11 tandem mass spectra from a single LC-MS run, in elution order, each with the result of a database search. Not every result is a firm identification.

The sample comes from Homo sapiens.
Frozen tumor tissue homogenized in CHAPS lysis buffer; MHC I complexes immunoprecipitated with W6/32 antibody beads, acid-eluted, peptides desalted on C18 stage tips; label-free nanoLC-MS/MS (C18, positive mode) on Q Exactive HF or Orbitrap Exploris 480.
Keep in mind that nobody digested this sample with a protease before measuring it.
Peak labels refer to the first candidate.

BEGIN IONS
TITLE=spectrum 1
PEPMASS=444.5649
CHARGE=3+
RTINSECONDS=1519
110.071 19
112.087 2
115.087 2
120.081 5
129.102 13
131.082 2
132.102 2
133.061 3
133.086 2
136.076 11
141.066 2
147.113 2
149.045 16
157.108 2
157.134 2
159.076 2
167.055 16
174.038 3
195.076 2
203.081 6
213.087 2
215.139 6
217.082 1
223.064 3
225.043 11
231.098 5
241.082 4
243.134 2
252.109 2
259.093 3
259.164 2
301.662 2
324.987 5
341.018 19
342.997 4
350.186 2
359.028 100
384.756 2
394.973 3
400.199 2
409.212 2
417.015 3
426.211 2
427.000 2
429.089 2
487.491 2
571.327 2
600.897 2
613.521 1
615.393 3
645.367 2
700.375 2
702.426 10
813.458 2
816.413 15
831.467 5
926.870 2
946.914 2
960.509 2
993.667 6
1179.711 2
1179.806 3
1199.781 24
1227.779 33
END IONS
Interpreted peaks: -
Call: no reliable match

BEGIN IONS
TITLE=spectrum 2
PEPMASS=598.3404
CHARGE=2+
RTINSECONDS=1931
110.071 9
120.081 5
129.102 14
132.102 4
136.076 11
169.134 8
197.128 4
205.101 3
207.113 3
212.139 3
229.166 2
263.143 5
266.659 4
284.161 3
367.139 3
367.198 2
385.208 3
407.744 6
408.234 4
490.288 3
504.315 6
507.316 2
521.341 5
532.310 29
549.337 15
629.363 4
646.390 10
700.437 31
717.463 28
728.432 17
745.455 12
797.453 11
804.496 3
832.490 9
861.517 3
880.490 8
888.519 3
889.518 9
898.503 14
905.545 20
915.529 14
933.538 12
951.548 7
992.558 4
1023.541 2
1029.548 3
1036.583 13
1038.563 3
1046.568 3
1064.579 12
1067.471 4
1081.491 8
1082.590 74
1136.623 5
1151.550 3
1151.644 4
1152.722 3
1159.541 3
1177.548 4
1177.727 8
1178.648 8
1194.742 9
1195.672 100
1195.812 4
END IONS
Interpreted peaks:
immonium H 110.071
y1 132.102
y2 263.143
PVS internal 284.161
PVST internal 385.208
b7-H2O^2 407.744
b7-NH3^2 408.234
RVHP internal 490.288
a4 521.341
b4-NH3 532.310
b4 549.337
b5-NH3 629.363
b5 646.390
a6 717.463
b6-NH3 728.432
b6 745.455
a7 804.496
b7 832.490
a8 905.545
b8-H2O 915.529
b8 933.538
a9 1036.583
b9-H2O 1046.568
b9 1064.579
p 1195.672
Call: RRVHPVSTMI (prob. 0.99)
Chemical formula: C51H90N18O13S; Species: Homo sapiens

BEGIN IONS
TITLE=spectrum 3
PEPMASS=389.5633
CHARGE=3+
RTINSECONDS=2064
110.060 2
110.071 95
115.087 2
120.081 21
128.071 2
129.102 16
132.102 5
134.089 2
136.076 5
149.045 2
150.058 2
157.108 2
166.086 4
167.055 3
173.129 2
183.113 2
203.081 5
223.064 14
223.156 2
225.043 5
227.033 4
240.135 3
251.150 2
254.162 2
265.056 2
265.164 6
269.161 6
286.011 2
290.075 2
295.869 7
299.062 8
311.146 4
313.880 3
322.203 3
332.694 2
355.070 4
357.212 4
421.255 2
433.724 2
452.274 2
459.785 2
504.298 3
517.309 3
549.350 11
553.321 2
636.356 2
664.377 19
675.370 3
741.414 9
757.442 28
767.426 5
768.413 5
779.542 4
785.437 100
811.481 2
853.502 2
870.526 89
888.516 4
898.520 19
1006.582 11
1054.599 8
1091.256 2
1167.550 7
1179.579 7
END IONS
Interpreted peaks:
immonium H 110.071
y1 132.102
b2^2 157.108
y4-NH3^2 240.135
y2-H2O 251.150
y2 269.161
b4-NH3 452.274
b5-NH3 553.321
a7 757.442
b7-H2O 767.426
b7-NH3 768.413
b7 785.437
a8 870.526
b8 898.520
Call: RRVGTTNLHL (prob. 0.90)
Chemical formula: C49H87N19O14; Species: Homo sapiens

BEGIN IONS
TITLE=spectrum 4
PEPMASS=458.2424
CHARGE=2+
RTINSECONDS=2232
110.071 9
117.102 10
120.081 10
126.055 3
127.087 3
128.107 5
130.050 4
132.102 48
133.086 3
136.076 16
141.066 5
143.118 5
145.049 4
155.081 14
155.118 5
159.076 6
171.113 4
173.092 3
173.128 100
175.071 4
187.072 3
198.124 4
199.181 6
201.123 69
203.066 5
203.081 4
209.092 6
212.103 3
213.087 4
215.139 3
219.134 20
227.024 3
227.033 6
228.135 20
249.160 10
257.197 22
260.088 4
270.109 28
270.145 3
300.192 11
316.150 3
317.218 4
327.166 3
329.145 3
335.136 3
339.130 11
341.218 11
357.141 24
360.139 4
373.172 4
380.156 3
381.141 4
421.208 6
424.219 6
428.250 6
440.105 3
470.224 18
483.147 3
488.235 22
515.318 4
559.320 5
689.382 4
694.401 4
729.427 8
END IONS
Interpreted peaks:
PG-CO internal 127.087
y1 132.102
PG internal 155.081
a2 173.128
DS-CO internal 175.071
b2 201.123
DS internal 203.066
y2 219.134
VQ internal 228.135
GDS internal 260.088
PGD internal 270.109
b3 300.192
y3-H2O 316.150
PGDS internal 357.141
y4-H2O 373.172
b4 428.250
y5-H2O 470.224
y5 488.235
Call: TVVQPGDSL (prob. 0.85)
Chemical formula: C39H66N10O15; Species: Homo sapiens

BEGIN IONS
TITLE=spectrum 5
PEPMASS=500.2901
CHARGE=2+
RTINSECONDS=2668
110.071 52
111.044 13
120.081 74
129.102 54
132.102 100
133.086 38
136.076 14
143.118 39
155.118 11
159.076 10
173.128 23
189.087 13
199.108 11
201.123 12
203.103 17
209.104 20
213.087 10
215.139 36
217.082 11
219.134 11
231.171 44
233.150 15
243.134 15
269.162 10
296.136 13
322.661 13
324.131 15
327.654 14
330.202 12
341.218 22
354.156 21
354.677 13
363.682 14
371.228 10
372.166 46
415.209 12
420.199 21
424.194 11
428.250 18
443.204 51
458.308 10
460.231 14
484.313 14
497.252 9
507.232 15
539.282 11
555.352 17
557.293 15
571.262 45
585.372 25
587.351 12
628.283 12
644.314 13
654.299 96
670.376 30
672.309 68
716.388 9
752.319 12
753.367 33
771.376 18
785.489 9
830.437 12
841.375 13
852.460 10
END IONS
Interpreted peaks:
y1 132.102
a2 215.139
y2 233.150
b2 243.134
y3 330.202
b3 371.228
b4 484.313
b5 555.352
b6 670.376
Call: LEKIADPTL (prob. 0.98)
Chemical formula: C45H78N10O15

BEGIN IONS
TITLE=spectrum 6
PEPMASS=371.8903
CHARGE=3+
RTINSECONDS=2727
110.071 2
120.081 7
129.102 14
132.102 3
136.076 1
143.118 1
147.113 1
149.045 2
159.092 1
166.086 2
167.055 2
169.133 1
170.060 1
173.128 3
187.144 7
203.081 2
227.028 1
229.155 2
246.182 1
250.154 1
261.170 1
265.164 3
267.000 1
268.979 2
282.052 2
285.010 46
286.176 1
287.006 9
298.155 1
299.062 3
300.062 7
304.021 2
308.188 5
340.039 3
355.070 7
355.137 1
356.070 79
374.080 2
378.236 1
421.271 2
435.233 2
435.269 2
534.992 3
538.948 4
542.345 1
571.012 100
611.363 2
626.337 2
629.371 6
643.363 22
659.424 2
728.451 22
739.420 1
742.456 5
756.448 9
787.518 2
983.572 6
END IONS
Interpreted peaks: -
Call: no confident match

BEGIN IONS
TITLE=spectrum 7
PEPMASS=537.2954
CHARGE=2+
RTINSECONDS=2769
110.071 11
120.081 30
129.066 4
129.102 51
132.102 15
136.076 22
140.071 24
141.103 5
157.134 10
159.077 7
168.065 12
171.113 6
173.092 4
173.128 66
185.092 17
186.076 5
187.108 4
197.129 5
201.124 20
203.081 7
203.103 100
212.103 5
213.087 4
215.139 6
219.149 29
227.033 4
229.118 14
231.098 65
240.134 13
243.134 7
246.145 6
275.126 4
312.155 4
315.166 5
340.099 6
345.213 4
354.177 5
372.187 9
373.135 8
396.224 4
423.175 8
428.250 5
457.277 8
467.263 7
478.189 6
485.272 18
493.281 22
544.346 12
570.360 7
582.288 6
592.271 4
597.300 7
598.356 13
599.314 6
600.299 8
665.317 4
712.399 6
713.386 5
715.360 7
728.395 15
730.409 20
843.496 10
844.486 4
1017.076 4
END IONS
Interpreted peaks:
y1 132.102
a2 203.103
b2-H2O 213.087
y2-NH3 229.118
b2 231.098
y2 246.145
GEK internal 315.166
GEKG internal 372.187
IGEK internal 428.250
y5 544.346
y7-H2O 712.399
y7-NH3 713.386
b7 715.360
y7 730.409
y8 843.496
Call: TEIGEKGINL (prob. 0.95)
Chemical formula: C46H80N12O17; Species: Homo sapiens

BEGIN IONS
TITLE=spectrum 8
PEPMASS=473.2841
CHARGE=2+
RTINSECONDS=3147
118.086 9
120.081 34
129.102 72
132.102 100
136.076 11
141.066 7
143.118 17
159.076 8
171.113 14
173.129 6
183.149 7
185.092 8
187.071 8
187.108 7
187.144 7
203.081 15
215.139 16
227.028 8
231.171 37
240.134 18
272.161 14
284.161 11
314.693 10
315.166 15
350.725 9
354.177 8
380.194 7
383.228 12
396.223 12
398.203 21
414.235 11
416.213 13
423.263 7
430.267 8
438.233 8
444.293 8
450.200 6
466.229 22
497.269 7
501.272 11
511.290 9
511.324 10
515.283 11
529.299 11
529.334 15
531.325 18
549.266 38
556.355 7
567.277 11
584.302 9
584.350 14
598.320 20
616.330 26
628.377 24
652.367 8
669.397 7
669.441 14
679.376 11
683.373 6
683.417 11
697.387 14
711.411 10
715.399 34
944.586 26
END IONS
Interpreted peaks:
y1 132.102
a2 159.076
b2 187.071
y2 231.171
b3 315.166
b4-H2O 398.203
b4 416.213
KTIS internal 430.267
b5-H2O 511.290
b5 529.299
b6-H2O 598.320
b6 616.330
b7-H2O 697.387
b7 715.399
Call: GEKTISVVL (prob. 0.98)
Chemical formula: C42H76N10O14; Species: Homo sapiens

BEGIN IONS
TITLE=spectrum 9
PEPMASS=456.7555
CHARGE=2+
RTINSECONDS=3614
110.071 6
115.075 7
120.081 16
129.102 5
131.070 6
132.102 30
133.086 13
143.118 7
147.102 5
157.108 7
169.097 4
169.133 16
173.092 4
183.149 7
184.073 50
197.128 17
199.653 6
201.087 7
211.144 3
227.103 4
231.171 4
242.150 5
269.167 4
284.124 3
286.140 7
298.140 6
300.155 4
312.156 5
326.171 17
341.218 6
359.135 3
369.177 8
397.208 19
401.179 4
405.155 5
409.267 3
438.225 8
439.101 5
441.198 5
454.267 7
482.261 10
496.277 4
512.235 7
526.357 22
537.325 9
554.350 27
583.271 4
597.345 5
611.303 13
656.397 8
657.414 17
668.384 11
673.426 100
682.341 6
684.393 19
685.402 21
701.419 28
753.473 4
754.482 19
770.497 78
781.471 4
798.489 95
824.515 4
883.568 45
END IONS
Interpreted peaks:
y1 132.102
a2 143.118
y2 231.171
b3 286.140
a5 454.267
b5 482.261
b6 611.303
b7 682.341
Call: VADPVEAVL (prob. 0.55) / PIDGIDAVL (prob. 0.15) / PGIEDVAVL (prob. 0.10)
The evidence is split between these peptides.

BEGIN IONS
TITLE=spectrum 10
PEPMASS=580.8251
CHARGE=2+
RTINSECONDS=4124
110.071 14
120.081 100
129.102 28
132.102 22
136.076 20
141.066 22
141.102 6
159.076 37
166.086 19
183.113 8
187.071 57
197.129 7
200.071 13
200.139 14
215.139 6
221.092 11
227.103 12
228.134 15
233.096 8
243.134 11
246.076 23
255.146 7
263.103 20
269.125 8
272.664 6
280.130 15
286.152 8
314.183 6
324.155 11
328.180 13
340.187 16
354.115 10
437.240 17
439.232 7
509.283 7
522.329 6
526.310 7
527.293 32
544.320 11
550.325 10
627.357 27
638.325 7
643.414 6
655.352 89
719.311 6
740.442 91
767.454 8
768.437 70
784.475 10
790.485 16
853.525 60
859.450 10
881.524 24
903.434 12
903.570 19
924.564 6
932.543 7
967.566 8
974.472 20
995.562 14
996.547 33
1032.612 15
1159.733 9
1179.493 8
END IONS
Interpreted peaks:
immonium F 120.081
y1 166.086
b4-H2O^2 255.146
y2-NH3 263.103
b2-NH3 269.125
y2 280.130
b2 286.152
b5^2 328.180
b4-H2O 509.283
RLQQ internal 526.310
b4 527.293
a5 627.357
b5-NH3 638.325
b5 655.352
a6 740.442
b6 768.437
a7 853.525
b7 881.524
a8 967.566
b8 995.562
Call: ERLQQILNF (prob. 0.95)
Chemical formula: C52H85N15O15; Species: Homo sapiens

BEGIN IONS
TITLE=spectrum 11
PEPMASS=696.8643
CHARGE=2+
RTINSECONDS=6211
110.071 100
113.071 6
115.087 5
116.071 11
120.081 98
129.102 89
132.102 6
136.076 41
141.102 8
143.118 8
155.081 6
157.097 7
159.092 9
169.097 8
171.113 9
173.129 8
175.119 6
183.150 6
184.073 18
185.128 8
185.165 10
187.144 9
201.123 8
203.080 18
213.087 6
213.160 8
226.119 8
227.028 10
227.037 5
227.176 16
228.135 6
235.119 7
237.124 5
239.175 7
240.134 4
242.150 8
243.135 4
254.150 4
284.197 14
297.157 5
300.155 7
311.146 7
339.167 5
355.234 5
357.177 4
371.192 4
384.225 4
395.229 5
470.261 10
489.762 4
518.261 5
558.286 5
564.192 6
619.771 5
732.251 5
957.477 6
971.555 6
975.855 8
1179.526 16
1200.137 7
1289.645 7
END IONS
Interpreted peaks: -
Call: unidentified